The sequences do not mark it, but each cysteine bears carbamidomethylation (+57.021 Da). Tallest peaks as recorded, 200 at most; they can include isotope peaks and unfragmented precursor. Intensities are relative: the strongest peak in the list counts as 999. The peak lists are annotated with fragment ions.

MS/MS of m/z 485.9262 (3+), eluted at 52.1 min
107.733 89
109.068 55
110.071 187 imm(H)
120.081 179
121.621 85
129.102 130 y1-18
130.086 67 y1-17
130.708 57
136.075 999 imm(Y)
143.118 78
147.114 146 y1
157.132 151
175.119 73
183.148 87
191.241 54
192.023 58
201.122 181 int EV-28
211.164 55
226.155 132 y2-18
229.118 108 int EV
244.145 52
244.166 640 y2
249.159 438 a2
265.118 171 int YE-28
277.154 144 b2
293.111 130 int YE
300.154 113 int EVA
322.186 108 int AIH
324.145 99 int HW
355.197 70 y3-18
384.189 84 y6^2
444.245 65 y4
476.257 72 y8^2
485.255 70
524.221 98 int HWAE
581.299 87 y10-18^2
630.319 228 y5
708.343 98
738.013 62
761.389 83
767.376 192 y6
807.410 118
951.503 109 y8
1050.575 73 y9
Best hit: LYEVAIHWAEPK
Posterior probability: 99%
Calculated monoisotopic mass: 1454.7558 Da | Backbone bonds with an ion: 8 of 11 | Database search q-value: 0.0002 | Protein: Beta-lactamase-related domain-containing protein (ASPBRDRAFT_49174, A0A1L9U3N7) | Position in protein: 158-169 | Protein's organism: Aspergillus brasiliensis | Measured neutral mass: 1454.757 Da

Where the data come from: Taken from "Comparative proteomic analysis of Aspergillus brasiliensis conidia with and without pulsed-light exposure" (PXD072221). The sample under study is from Aspergillus brasiliensis CBS 101740. Recorded for this sample: strain: CBS 101740; material: conidia; treatment: pulsed light; dose: 1.24 J/cm2. Digestion: trypsin. Source instrument: Q Exactive HF.